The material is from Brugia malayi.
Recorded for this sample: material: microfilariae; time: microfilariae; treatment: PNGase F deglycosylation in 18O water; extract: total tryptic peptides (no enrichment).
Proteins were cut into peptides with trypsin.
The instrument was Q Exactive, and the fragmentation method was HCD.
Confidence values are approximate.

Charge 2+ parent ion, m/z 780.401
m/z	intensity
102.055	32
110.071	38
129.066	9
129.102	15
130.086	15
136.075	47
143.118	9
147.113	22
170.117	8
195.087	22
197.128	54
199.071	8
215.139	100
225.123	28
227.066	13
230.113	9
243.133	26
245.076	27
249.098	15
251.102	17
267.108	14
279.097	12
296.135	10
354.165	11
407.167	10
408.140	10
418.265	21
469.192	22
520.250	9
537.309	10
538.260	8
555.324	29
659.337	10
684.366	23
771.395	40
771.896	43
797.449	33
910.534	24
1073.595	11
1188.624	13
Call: ELEDYLIEHGTIK
Confidence: 0.99
Modifications: none; Calculated mass: 1558.7879 Da; Bond coverage: 9 of 12; Measured neutral mass: 1558.787 Da; Order not fixed by the main ion series: E1-L2, G10-I12
Assigned peaks:
102.055	32	a1
110.071	38	H immonium
129.066	9	?
129.102	15	y1-H2O
130.086	15	y1-NH3
136.075	47	Y immonium
143.118	9	?
147.113	22	y1
170.117	8	?
195.087	22	HG internal
197.128	54	?
199.071	8	?
215.139	100	a2
225.123	28	b2-H2O
227.066	13	ED-H2O internal
230.113	9	?
243.133	26	b2
245.076	27	ED internal
249.098	15	EH-H2O internal
251.102	17	DY-CO internal
267.108	14	EH internal
279.097	12	DY internal
296.135	10	HGT internal
354.165	11	b3-H2O
407.167	10	?
408.140	10	EDY internal
418.265	21	y4
469.192	22	b4-H2O
520.250	9	?
537.309	10	?
538.260	8	?
555.324	29	y5
659.337	10	y11(2+)
684.366	23	y6
771.395	40	parent-H2O(2+)
771.896	43	parent-H2O(2+) M+1
797.449	33	y7
910.534	24	y8
1073.595	11	y9
1188.624	13	y10